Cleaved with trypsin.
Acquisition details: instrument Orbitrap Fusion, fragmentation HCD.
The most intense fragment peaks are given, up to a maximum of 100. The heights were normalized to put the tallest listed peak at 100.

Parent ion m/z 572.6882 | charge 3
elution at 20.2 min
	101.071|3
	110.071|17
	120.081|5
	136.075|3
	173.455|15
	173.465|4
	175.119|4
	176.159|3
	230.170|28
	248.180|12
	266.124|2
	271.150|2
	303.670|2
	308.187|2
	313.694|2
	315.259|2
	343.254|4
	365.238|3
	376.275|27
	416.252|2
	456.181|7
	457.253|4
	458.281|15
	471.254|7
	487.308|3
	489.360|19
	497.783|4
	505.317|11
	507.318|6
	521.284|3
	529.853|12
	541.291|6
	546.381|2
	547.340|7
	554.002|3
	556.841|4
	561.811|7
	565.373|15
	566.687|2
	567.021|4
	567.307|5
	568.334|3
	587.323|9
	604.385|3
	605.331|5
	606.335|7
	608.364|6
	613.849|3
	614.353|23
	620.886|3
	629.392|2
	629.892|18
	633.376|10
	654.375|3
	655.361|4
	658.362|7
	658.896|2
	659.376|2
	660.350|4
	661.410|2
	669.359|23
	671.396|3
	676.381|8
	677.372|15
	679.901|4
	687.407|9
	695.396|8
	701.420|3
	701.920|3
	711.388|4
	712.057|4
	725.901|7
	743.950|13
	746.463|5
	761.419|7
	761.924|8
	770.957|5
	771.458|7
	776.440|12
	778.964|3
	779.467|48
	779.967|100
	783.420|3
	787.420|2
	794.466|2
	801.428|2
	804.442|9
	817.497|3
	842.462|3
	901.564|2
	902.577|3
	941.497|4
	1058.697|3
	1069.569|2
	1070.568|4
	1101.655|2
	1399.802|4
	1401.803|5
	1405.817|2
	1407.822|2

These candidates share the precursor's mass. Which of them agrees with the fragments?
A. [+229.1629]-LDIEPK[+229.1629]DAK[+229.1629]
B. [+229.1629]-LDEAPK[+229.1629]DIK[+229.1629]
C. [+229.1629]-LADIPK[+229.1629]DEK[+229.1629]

(B)
Matched b and y ions: 5 for A, 14 for B and 4 for C.

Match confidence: near certain
Annotated peaks:
ion	m/z
cleaved tag	230.17
a1	315.26
b1	343.25
y1	376.28
b2	458.28
y2	489.36
y5^2+	529.85
b6^2+	556.84
y6^2+	565.37
prec-H2O^3+	566.69
prec-H2O^3+ iso1	567.02
b3	587.32
y3	604.39
b7^2+	614.35
y7-H2O^2+	620.89
y7^2+	629.89
b4	658.36
y8^2+	687.41
y5	1058.70